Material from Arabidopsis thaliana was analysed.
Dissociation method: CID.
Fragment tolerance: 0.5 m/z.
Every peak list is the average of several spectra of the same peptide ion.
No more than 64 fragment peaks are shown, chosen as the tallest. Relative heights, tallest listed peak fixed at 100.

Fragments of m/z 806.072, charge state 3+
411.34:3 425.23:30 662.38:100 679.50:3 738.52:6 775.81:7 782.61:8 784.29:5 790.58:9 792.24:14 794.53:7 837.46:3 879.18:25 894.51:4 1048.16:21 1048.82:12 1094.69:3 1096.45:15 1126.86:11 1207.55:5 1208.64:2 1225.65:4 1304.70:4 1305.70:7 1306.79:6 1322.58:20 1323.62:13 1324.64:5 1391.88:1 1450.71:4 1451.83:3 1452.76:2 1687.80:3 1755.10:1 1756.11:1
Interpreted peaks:
y3 +YSR 425.23
y6 +PTD 738.52
y9 +TC[Carbamidomethyl]P 1096.45
y10 +E 1225.65
y11 +P 1322.58
b4 662.38
b5 +K[iTRAQ8plex] 1094.69
y10-H2O 1207.55
b9-H2O++ 782.61
y10-H2O iso1 1208.64
y11 iso1 1323.62
Proposed sequence: [iTRAQ8plex]-GANDK[iTRAQ8plex]PETC[Carbamidomethyl]PPTDYSR
Confidence in the match: 90%
PTMs: an iTRAQ 8-plex tag on the N-terminus, an iTRAQ 8-plex tag on K5 and carbamidomethylation on C9
Calculated monoisotopic mass: 2415.1950 Da
Matched intensity: 56%
Source protein: Pathogenesis-related protein 5 (At1g75040, P28493)